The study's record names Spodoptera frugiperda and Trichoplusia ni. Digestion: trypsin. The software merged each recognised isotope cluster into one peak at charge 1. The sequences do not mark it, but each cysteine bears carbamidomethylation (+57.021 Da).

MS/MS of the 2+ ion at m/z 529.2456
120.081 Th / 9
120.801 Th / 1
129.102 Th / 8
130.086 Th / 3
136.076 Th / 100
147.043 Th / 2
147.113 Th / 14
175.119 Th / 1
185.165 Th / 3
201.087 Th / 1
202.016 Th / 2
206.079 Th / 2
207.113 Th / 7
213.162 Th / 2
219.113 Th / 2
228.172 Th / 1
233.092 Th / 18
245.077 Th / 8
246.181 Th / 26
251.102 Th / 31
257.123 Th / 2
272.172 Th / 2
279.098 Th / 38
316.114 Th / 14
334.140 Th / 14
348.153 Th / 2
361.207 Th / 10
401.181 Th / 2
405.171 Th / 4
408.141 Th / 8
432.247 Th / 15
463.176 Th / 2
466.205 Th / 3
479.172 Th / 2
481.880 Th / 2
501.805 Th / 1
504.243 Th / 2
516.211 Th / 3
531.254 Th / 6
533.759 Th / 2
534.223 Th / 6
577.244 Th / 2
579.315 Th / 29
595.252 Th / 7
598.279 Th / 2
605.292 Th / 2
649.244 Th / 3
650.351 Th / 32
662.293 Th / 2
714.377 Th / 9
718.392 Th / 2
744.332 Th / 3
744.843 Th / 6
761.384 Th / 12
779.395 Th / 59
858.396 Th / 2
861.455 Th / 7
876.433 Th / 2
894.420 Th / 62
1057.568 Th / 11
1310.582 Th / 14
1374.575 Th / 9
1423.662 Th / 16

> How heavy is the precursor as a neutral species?
It is 1056.477 Da, since (m/z − 1.00728) × 2 gives that value.

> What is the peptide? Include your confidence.
YDEAFADVK [very high]

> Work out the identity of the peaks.
136.076 imm Y; 894.420 y8; 779.395 y7; 279.098 b2; 650.351 y6; 251.102 a2; 579.315 y5; 246.181 y2; 432.247 y4; 334.140 internal FAD; 316.114 internal DEA; 147.113 y1; 761.384 y7-H2O; 361.207 y3; 120.081 imm F; 129.102 y1-H2O; 408.141 b3; 245.077 internal DE; 130.086 y1-NH3; 348.153 internal EAF; 219.113 internal AF; 201.087 internal EA; 228.172 y2-H2O

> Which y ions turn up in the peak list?
y1, y2, y3, y4, y5, y6, y7 and y8.

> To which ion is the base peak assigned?
Peak m/z 136.076 -> imm Y: the immonium ion of tyrosine.

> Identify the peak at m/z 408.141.
m/z 408.141 = b3; the first 3 residues (YDE), charge 1+.

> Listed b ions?
b2 and b3.